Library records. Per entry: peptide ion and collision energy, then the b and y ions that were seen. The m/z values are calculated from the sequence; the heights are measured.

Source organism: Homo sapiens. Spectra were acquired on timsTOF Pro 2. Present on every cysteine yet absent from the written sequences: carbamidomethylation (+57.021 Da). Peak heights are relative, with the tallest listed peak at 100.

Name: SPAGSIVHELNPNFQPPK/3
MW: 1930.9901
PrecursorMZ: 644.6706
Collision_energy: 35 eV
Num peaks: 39
244.166 25 y2
256.129 20 b3
313.151 18 b4
341.218 100 y3
375.201 13 b8++
400.183 7 b5
414.224 19 y7++
439.722 8 b9++
469.277 22 y4
471.246 6 y8++
496.264 14 b10++
513.267 8 b6
553.285 30 b11++
592.309 14 y10++
601.812 13 b12++
612.335 12 b7
616.345 35 y5
658.833 16 b13++
660.838 36 y11++
710.373 24 y12++
730.388 9 y6
732.367 14 b14++
749.394 10 b8
766.915 14 y13++
796.397 14 b15++
810.431 19 y14++
827.441 49 y7
838.941 28 y15++
874.460 79 y16++
878.437 12 b9
893.450 3 b17++
922.986 13 y17++
941.484 23 y8
991.521 15 b10
1054.568 22 y9
1105.564 19 b11
1183.611 8 y10
1320.670 15 y11
1463.728 10 b14

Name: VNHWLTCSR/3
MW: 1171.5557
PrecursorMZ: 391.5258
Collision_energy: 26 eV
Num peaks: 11
262.151 35 y2
351.178 67 b3
422.182 34 y3
480.229 65 y7++
523.229 100 y4
537.251 23 y8++
537.257 37 b4
636.313 62 y5
650.341 24 b5
751.389 13 b6
822.393 82 y6

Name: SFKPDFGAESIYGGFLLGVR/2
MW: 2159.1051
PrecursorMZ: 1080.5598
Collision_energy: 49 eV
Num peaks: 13
331.209 54 y3
363.203 42 b3
444.293 63 y4
575.282 16 b5
818.488 59 y8
850.409 65 b8
981.552 15 y9
1066.484 100 b10
1179.568 36 b11
1181.668 15 y11
1310.710 16 y12
1381.747 40 y13
1438.769 43 y14

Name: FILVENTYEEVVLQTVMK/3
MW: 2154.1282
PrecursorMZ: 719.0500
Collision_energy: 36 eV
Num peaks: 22
261.160 43 b2
278.153 37 y2
374.244 32 b3
377.222 34 y3
409.744 45 y7++
473.312 27 b4
478.269 35 y4
588.321 28 y10++
602.355 42 b5
606.328 52 y5
716.398 28 b6
719.412 100 y6
817.445 55 b7
818.480 97 y7
917.549 51 y8
980.509 44 b8
1046.591 22 y9
1109.551 19 b9
1175.634 31 y10
1238.594 31 b10
1337.662 22 b11
1338.697 4 y11

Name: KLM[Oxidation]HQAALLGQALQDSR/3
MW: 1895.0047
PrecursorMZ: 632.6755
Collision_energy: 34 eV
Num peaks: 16
377.178 52 y3
398.710 61 b7++
455.252 100 b8++
505.237 16 y4
511.794 74 b9++
586.325 70 y11++
604.334 53 b11++
618.321 68 y5
689.358 47 y6
796.413 20 b7
817.416 44 y7
874.438 79 y8
909.497 64 b8
987.522 51 y9
1022.582 20 b9
1079.603 57 b10

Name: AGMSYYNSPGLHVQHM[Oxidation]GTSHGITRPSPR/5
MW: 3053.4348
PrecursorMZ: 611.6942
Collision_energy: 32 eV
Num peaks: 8
272.172 61 y2
347.138 95 b4
442.259 84 y8++
510.789 81 y9++
633.339 100 y12++
826.489 75 y7
1028.414 63 b10
1091.058 70 y20++